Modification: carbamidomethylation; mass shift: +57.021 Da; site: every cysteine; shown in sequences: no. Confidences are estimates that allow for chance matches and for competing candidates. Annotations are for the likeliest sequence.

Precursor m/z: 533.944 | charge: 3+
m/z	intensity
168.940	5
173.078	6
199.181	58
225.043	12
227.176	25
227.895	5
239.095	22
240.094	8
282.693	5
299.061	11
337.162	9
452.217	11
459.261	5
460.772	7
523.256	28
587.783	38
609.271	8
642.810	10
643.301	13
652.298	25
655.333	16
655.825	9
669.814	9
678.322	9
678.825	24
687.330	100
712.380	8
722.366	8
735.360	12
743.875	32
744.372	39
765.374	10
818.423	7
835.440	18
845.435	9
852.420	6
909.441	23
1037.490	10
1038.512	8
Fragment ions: 452.217: y4; 523.256: y5; 652.298: y6; 765.374: y7; 852.420: y8; 909.441: y9; 1037.490: y10; 587.783: y11++; 687.330: y13++; 743.875: y14++; 227.176: b2; 835.440: b8; 845.435: y9-CH4SO; 642.810: y12-H2O++; 643.301: y12-NH3++; 655.333: y13-CH4SO++; 678.322: y13-H2O++; 678.825: y13-NH3++; 735.360: y14-NH3++; 818.423: b8-NH3; 199.181: a2; 337.162: int. AQH; 744.372: y14++ M+1
Putative IDs: {"LLAQHQGSLEASM[+15.9949]AK": 0.99}
Modified residues: oxidation on M13
Calculated mass: 1598.8086 Da
Share of listed intensity explained: 80%
Bonds covered: 10 of 14
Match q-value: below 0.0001
Source protein: Acyl-CoA dehydrogenase (mmgC2, A0A0D8FX33)
Residues: 444-458
Measured neutral mass: 1598.810 Da
Order not fixed by the main ion series: A3-Q4, S12-K15

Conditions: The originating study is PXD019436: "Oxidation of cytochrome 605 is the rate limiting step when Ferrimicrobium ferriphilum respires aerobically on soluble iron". The sample originates from Ferrimicrobium acidiphilum DSM 19497. Conditions of this sample: strain: DSM 19497; material: cells. Digestion was done with trypsin. Run on Orbitrap Fusion, fragmented with HCD.